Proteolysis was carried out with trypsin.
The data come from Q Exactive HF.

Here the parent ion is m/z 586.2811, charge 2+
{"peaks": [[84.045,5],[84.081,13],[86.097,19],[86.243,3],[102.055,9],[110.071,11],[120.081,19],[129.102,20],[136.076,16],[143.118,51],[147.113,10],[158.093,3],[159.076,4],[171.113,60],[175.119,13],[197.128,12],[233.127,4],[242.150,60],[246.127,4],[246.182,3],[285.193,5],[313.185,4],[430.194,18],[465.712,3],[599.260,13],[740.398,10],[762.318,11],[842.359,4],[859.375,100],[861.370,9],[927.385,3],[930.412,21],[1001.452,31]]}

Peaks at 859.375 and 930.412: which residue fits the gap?
A residue mass of 71.037, that of alanine (A), matches the observed gap of 71.037.

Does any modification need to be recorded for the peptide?
Yes, this peptide has carbamidomethylation on C7.

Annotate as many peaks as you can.
136.076 Imm-Y; 143.118 a_2; 158.093 y_1-NH3; 171.113 b_2; 175.119 y_1; 242.150 b_3; 285.193 a_4; 313.185 b_4; 430.194 y_6^2+; 465.712 y_7^2+; 599.260 y_4; 762.318 y_5; 859.375 y_6; 930.412 y_7; 1001.452 y_8

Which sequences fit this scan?
AVAAPYC[+57.0215]YTR (99%)

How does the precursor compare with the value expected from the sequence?
Theoretical m/z = 586.2819, thus error = -1.3 ppm.